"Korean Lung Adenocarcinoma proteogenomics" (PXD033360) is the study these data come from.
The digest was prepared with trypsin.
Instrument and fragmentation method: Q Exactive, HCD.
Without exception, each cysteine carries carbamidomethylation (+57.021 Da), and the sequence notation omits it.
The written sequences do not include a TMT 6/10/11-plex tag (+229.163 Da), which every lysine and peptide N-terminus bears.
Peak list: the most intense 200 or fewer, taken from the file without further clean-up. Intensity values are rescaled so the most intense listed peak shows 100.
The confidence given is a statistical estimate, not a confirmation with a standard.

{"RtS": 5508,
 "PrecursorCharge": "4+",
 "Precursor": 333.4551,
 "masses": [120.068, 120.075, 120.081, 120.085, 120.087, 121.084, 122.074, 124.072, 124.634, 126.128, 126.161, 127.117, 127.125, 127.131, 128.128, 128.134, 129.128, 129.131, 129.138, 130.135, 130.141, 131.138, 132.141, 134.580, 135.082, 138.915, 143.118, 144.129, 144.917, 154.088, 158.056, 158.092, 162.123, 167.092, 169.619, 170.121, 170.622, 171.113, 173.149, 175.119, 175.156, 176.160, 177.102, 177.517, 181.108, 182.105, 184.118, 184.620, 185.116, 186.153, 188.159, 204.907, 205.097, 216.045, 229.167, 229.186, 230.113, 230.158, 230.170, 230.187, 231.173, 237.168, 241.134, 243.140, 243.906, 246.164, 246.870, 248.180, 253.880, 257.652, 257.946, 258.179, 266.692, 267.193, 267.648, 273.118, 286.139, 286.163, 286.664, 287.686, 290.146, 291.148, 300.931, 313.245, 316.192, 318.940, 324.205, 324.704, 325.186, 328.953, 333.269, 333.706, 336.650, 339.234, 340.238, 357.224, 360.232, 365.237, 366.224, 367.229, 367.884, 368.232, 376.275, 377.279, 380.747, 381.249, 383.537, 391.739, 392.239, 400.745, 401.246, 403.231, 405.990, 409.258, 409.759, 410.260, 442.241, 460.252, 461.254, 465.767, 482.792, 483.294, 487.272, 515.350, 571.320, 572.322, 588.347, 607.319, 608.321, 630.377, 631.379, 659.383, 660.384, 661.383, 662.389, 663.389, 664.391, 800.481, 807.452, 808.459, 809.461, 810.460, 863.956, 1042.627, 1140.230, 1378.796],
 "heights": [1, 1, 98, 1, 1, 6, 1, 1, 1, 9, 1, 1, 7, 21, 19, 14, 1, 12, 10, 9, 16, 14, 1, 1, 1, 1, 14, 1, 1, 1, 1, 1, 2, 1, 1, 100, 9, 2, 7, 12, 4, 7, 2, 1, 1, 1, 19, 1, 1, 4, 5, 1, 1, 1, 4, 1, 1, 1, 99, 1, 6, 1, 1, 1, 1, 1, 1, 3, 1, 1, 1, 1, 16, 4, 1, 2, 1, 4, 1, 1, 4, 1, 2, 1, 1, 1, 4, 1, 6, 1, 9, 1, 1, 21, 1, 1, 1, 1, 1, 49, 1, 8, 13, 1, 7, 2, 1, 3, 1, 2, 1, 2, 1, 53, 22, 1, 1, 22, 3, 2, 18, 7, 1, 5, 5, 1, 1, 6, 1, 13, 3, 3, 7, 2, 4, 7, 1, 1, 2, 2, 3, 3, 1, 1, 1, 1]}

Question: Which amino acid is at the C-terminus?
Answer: Lysine (K)

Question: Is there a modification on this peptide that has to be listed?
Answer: None.

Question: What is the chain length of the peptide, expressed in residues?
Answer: It contains 7 residues.

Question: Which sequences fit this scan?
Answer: HFGIDRK
Certainty: 0.99

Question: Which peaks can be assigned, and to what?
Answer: 120.081: F immonium, 121.084: F immonium M+1, 126.128: tag reporter, 127.125: tag reporter, 127.131: tag reporter, 128.128: tag reporter, 128.134: tag reporter, 129.128: tag reporter, 129.131: tag reporter, 129.138: tag reporter, 130.135: tag reporter, 130.141: tag reporter, 131.138: tag reporter, 132.141: tag reporter M+1, 143.118: internal GI-CO, 171.113: internal GI, 177.102: internal FG-CO, 184.118: b1 2+, 184.620: b1 2+ M+1, 205.097: internal FG, 230.170: intact tag, 231.173: intact tag M+1, 257.652: b2 2+, 258.179: y2-NH3 2+, 266.692: y2 2+, 267.193: y2 2+ M+1, 286.139: internal GID, 286.163: b3 2+, 286.664: b3 2+ M+1, 324.205: y3 2+, 324.704: y3 2+ M+1, 328.953: prec-H2O 4+, 339.234: a1, 340.238: a1 M+1, 367.229: b1, 368.232: b1 M+1, 376.275: y1, 377.279: y1 M+1, 380.747: y4 2+, 381.249: y4 2+ M+1, 400.745: y5-NH3 2+, 401.246: y5-NH3 2+ M+1, 409.258: y5 2+, 409.759: y5 2+ M+1, 410.260: y5 2+ M+2, 442.241: internal GIDR, 482.792: y6 2+, 483.294: y6 2+ M+1, 515.350: y2-NH3, 571.320: b3, 572.322: b3 M+1, 630.377: y3-NH3, 631.379: y3-NH3 M+1, 800.481: y5-NH3

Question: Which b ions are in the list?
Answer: b1, b2 and b3.

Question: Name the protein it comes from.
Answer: Dedicator of cytokinesis protein 11 (DOCK11, Q5JSL3), residues 1343 to 1349.

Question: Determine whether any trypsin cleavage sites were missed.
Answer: Missed cleavage count: 1; located after R6.